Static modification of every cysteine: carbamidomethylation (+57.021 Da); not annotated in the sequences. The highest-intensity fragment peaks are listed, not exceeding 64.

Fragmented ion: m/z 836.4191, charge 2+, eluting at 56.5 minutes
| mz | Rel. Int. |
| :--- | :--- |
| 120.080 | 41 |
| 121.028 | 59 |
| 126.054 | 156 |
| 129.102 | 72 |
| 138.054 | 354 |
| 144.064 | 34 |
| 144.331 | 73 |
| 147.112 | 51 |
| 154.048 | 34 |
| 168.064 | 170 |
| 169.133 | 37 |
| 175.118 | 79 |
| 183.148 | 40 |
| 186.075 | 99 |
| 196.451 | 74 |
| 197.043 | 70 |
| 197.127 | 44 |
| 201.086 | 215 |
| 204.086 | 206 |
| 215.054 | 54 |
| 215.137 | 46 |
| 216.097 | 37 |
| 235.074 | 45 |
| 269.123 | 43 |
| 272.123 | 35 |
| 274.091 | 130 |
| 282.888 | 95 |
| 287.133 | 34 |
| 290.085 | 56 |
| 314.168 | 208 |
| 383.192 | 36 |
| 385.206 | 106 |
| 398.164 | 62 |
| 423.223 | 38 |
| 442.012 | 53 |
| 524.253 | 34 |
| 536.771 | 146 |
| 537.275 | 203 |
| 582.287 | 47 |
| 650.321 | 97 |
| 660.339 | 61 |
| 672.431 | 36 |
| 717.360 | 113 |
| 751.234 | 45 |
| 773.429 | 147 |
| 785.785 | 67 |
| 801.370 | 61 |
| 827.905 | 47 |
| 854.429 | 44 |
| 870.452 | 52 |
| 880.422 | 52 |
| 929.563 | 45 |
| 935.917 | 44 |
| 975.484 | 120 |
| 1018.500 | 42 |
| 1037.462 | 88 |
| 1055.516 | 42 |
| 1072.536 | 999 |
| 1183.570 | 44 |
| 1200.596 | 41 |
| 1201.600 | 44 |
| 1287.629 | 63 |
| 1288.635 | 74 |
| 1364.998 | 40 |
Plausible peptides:
#1 AEIASQPPVEGSYAPR | 99%
Modified residues: none; Matched intensity: 43%; Backbone bonds with an ion: 8 of 15; Protein match: Staphylococcal nuclease domain-containing protein (SND1, A0A671Z3A8); Order not fixed by the main ion series: A1-E2, P8-E10, G11-P15
Explained peaks:
  175.118 y1
  650.321 y6
  975.484 y9
  1072.536 y10
  536.771 y10++
  1200.596 y11
  1287.629 y12
  201.086 b2
  314.168 b3
  385.206 b4
  1055.516 y10-NH3
  1183.570 y11-NH3
  582.287 b6-H2O
  827.905 precursor-NH3++
  269.123 internal ASQ-H2O
  287.133 internal ASQ
  383.192 internal PVEG
  423.223 internal PPVE
  1201.600 y11 iso1
  1288.635 y12 iso1

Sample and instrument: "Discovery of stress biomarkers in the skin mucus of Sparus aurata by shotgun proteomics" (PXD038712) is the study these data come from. Sample source (organism): Sparus aurata. Experimental condition: material: skin mucus; treatment: hypoxia. The digestion used trypsin. Acquired on Q Exactive.